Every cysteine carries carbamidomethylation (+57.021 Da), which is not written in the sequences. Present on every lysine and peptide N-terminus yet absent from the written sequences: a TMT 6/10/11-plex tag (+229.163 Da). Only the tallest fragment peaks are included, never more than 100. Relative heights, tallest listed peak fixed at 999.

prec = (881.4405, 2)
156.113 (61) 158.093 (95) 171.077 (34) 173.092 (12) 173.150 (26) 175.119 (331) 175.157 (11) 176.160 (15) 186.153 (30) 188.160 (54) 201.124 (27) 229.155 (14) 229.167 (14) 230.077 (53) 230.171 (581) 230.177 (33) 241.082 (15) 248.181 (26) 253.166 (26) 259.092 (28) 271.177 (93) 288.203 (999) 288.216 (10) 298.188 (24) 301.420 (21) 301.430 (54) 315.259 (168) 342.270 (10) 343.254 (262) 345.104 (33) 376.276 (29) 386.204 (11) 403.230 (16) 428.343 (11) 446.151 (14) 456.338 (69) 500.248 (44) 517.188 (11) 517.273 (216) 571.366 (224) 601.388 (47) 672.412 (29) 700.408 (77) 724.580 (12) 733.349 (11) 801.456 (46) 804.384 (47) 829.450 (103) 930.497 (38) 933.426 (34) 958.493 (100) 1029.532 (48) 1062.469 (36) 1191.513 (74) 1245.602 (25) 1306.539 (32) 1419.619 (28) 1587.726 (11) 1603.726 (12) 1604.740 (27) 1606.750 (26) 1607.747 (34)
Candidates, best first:
1. LLDEEEATDNDLR (99%)
PTMs: only the fixed ones
Elemental formula: C70[13C]4H121N18[15N]O30
Share of listed intensity explained: 85%
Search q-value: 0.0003
Protein match: Programmed cell death 6-interacting protein (Pdcd6ip, Q9WU78)
Organism: Mus musculus
Measured neutral mass: 1760.866 Da
Residues whose order the peaks leave open: T8-D9
Ion assignments: 175.12: y(1), 288.20: y(2), 403.23: y(3), 517.27: y(4), 733.35: y(6), 804.38: y(7), 933.43: y(8), 1062.47: y(9), 1191.51: y(10), 1306.54: y(11), 1419.62: y(12), 343.25: b(1), 456.34: b(2), 571.37: b(3), 700.41: b(4), 829.45: b(5), 958.49: b(6), 1029.53: b(7), 1245.60: b(9), 158.09: y(1)-NH3, 271.18: y(2)-NH3, 386.20: y(3)-NH3, 500.25: y(4)-NH3, 315.26: a(1), 428.34: a(2), 672.41: a(4), 801.46: a(5), 930.50: a(6), 173.09: AT internal, 230.08: DN internal, 241.08: EE-H2O internal, 259.09: EE internal, 345.10: DND internal, 446.15: TDND internal, 230.17: intact tag

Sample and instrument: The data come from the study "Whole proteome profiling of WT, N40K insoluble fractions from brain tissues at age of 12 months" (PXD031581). The specimen is from Mus musculus. Recorded for this sample: run type: fraction series; material: hippocampus; time: 12 months of age; extract: RIPA-insoluble fraction (8 M urea, 2% SDS); tmt mix: wild type and N40K transgenic; fraction: 15. Digestion enzyme: trypsin. Data were collected with HCD fragmentation on Q Exactive HF.